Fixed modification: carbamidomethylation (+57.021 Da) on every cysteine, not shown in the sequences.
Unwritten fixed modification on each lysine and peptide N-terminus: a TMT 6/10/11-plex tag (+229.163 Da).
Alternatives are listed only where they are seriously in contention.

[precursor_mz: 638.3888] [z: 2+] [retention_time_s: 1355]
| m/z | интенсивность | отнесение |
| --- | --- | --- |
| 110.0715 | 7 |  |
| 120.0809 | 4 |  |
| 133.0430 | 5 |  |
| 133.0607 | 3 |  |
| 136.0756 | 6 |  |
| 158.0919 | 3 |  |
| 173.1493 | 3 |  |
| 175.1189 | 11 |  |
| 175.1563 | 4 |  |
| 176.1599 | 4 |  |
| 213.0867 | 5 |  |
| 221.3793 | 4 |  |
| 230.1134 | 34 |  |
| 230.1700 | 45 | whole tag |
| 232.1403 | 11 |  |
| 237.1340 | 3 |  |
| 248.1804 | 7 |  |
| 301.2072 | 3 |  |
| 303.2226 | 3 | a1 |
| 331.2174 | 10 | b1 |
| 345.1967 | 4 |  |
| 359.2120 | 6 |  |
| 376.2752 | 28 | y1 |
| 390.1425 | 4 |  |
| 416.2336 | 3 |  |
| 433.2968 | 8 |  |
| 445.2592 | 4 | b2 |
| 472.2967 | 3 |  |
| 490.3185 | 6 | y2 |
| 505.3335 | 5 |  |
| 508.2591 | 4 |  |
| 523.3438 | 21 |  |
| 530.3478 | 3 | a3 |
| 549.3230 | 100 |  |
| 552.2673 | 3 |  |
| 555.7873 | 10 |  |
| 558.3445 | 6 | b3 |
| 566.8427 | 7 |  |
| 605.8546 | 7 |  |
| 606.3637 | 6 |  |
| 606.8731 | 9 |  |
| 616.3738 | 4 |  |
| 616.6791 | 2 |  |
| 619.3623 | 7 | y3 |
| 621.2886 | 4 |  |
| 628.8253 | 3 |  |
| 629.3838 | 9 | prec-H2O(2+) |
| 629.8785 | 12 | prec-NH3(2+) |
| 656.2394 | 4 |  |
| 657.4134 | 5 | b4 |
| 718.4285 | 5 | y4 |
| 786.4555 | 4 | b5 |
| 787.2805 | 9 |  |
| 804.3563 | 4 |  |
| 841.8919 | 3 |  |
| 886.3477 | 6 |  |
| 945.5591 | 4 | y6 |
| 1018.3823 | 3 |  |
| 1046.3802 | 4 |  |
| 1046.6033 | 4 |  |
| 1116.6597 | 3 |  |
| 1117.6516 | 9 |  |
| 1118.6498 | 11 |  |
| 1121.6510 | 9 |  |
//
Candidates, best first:
1. TNLVENK (99%)
PTMs: only the fixed ones
Chemical formula: C50[13C]8H100N12[15N]2O17
Calculated mass: 1274.7600 Da
Matched intensity: 28%
Backbone bonds with an ion: 6 of 6
Residues the ladder does not order: none

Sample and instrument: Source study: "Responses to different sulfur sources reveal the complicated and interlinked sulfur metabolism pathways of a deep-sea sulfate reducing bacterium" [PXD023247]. Derived from Oceanidesulfovibrio marinus. The sample: run type: fraction series; strain: CS1; material: cells. Digestion: trypsin. Instrument: Q Exactive Plus (fragmentation by HCD).